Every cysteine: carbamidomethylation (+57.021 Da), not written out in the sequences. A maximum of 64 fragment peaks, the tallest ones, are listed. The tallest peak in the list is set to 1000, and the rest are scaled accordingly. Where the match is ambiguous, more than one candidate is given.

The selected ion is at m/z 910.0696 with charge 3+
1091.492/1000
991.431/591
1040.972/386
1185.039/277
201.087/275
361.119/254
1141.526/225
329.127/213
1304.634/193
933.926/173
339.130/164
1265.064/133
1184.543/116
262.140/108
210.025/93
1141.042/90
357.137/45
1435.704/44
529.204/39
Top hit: AECSVTVDSTDQMSYTSKEFTVDK
Est. probability: 90%
Mods: only the fixed ones | Formula: C113H178N28O46S2 | Share of listed intensity explained: 79% | Backbone bonds with an ion: 9 of 23 | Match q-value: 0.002 | Observed mass: 2727.187 Da | Specificity: one end was not made by the enzyme
Interpreted peaks:
b2: 201.087
y2: 262.140
b3: 361.119
b5-H2O: 529.204
y16 2+: 933.926
y17 2+: 991.431
y18 2+: 1040.972
y19 2+: 1091.492
y20 2+: 1141.042
y21 2+: 1184.543
y21 2+ isotope: 1185.039
y11: 1304.634

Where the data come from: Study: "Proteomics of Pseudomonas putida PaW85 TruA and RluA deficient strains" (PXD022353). Derived from Pseudomonas putida KT2440. Sample details: strain: PaW85 (KT2440 isogenic); material: whole cells; genotype: wild type; medium: M9 glucose + casamino acids; time: mid-log phase. The protease here was trypsin. MS/MS acquired on LTQ Orbitrap XL.